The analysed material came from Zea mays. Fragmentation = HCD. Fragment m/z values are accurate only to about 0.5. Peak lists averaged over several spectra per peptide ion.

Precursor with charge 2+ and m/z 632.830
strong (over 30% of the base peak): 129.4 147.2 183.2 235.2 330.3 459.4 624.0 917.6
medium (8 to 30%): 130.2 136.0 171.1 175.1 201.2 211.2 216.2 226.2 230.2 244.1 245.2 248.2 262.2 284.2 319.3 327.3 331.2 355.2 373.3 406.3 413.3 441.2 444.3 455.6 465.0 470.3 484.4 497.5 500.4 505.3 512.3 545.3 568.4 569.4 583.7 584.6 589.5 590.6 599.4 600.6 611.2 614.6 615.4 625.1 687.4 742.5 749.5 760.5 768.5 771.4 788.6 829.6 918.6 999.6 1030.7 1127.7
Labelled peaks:
* 147.2 = y1
* 248.2 = y2
* 319.3 = y3
* 406.3 = y4
* 505.3 = y5
* 749.5 = y7
* 917.6 = y9
* 459.4 = y9++
* 1030.7 = y10
* 1127.7 = y11
* 235.2 = b2
* 760.5 = b7
* 230.2 = y2-H2O
* 330.3 = b3-H2O
* 742.5 = b7-H2O
* 999.6 = b10-H2O
* 624.0 = p-H2O++
* 918.6 = y9 iso1
Best candidate: HPLPADEVSATK, 0.99
Modified residues: none | Stretches of unproven order: P4-A5, D6-E7